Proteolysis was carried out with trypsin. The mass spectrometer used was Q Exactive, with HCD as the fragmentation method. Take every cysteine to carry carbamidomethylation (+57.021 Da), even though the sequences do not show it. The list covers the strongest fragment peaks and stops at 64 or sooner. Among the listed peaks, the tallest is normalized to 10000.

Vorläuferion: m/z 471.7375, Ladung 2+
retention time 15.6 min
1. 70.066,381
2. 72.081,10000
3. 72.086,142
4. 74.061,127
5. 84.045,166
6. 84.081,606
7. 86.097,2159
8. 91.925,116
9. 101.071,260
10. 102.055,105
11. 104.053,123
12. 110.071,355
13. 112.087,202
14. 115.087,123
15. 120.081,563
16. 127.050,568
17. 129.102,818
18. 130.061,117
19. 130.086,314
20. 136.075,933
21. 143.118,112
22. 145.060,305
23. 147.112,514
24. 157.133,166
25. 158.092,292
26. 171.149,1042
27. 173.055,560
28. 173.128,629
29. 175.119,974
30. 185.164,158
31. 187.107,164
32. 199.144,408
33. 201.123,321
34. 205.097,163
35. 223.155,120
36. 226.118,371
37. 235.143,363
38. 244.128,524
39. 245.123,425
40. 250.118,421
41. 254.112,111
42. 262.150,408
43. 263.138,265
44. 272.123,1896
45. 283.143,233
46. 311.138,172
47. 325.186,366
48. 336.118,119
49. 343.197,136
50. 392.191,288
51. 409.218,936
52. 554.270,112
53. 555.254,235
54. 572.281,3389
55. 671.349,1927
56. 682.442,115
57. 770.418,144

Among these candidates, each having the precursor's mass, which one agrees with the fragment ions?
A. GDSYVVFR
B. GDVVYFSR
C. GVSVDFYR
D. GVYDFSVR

B

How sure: 0.99
Peak identities: 72.081 is immonium V | 112.087 is immonium R-17 | 120.081 is immonium F | 136.075 is immonium Y | 145.060 is a2 | 158.092 is y1-17 | 171.149 is internal-VV-28 | 173.055 is b2 | 175.119 is y1 | 199.144 is internal-VV | 235.143 is internal-VY-28 | 244.128 is a3 | 245.123 is y2-17 | 254.112 is b3-18 | 262.150 is y2 | 263.138 is internal-VY | 272.123 is b3 | 283.143 is internal-YF-28 | 311.138 is internal-YF | 392.191 is y3-17 | 409.218 is y3 | 554.270 is y4-18 | 555.254 is y4-17 | 572.281 is y4 | 671.349 is y5 | 770.418 is y6